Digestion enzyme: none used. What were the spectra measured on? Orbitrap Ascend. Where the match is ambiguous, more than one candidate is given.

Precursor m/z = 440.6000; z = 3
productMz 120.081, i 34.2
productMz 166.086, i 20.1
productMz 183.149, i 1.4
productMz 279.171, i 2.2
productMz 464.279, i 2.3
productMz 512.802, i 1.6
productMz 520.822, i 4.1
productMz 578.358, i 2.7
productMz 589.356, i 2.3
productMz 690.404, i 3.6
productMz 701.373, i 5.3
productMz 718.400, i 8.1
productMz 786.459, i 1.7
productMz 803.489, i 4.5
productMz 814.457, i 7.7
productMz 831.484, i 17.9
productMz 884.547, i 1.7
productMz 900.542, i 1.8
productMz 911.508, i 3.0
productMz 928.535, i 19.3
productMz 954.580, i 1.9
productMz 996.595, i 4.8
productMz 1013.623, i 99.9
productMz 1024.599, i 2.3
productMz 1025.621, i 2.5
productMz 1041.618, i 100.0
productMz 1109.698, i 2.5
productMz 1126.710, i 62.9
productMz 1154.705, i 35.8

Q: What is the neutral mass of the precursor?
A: With 1.00728 as the proton mass, (m/z − 1.00728) × 3 = 1318.778 Da.

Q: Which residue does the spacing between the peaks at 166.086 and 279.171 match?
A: Subtraction gives 113.085, which matches the residue mass of leucine or isoleucine (L/I) (113.084).

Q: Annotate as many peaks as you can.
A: 120.08 immonium F; 166.09 y1; 279.17 y2; 512.80 b8-17^2; 589.36 b4; 690.40 a5; 701.37 b5-17; 718.40 b5; 803.49 a6; 814.46 b6-17; 831.48 b6; 900.54 a7; 911.51 b7-17; 928.54 b7; 1013.62 a8; 1024.60 b8-17; 1041.62 b8; 1126.71 a9; 1154.71 b9

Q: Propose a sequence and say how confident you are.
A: RYLRELPLLF (99%)

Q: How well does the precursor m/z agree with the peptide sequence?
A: By calculation the m/z is 440.5993, which means an error of +1.5 ppm.